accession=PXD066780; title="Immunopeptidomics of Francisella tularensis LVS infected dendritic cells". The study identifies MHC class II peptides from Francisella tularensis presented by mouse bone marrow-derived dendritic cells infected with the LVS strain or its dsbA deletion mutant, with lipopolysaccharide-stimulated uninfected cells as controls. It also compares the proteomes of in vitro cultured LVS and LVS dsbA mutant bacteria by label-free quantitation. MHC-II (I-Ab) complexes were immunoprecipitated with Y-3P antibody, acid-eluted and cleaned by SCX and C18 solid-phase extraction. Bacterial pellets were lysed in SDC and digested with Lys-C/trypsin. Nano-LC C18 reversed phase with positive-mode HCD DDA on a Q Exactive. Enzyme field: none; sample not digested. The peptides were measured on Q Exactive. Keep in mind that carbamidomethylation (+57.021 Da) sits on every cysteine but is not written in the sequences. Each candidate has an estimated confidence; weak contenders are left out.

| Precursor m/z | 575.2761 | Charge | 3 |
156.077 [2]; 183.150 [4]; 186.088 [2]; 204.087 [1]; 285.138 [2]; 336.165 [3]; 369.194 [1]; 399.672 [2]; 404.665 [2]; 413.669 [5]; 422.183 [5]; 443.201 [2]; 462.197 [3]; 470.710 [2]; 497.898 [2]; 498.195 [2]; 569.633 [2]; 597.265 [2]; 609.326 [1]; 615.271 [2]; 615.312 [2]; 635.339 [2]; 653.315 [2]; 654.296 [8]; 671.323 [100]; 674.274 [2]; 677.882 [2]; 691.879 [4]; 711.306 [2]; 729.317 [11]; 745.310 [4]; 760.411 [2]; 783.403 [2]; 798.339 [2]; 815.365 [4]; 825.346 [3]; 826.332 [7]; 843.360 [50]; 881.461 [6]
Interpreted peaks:
- 671.323: y7
- 336.165: y7++
- 881.461: y9
- 615.271: b5
- 729.317: b6
- 843.360: b7
- 422.183: b7++
- 470.710: b8++
- 443.201: y5-NH3
- 654.296: y7-NH3
- 653.315: y13-H2O++
- 498.195: b4-H2O
- 597.265: b5-H2O
- 711.306: b6-H2O
- 825.346: b7-H2O
- 826.332: b7-NH3
- 413.669: b7-NH3++
- 462.197: b8-NH3++
- 815.365: a7
Candidate: EDRDVNNPLPNRGGNG
Assignment confidence: 0.90
Molecular formula: C68H110N26O27
Theoretical neutral mass: 1722.8034 Da
Mass error: +1.8 ppm
Bond coverage: 5 of 15
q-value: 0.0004
Taxon: Mus musculus